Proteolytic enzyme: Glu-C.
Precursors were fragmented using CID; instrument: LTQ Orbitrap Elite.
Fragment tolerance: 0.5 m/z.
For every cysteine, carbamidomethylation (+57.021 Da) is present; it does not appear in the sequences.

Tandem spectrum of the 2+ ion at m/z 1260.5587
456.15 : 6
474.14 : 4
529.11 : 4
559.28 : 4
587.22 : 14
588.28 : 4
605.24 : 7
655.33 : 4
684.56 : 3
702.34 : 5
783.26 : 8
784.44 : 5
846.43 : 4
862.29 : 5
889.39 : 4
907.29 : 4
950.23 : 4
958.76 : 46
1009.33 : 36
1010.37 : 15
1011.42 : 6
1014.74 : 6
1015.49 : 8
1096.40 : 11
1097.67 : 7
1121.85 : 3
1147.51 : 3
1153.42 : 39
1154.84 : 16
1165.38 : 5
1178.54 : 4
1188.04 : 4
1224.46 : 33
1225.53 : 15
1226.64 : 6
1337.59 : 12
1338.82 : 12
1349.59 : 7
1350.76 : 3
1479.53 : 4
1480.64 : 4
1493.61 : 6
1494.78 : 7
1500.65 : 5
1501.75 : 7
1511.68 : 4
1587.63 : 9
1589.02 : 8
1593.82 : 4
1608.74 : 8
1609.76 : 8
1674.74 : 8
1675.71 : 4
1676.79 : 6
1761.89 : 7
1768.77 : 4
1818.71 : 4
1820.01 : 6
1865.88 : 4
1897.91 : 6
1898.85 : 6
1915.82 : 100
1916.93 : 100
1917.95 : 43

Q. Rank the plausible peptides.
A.
1. AMGMTLPGSSSYLAGSPEKFAECE | 99%

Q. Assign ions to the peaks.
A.
  1915.82 y18
  1916.93 y18 isotope
  958.76 y18 2+
  1153.42 y10
  1009.33 y8
  1224.46 y11
  1225.53 y11 isotope
  1010.37 y8 isotope
  587.22 b6-H2O
  1337.59 y12
  1096.40 y9
  1587.63 y14
  1608.74 b17
  1674.74 y15
  783.26 y6
  1609.76 b17 isotope
  1494.78 b16-H2O isotope
  1349.59 b14-H2O
  605.24 b6
  1493.61 b16-H2O
  1897.91 y18-H2O
  1165.38 b12-H2O
  1500.65 y13
  702.34 b7
  588.28 b6-H2O isotope
  1511.68 b16
  1818.71 y17
  846.43 b9
  1865.88 b19
  474.14 b5-H2O
  1675.71 y15 isotope
  1350.76 b14-H2O isotope

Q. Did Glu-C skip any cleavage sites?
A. 2 left uncut: after E18 and E22.

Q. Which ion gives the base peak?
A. The ion observed at m/z 1915.82 is y18. It represents the last 18 residues (PGSSSYLAGSPEKFAECE), charge 1+.

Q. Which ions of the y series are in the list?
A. y6, y8, y9, y10, y11, y12, y13, y14, y15, y17 and y18.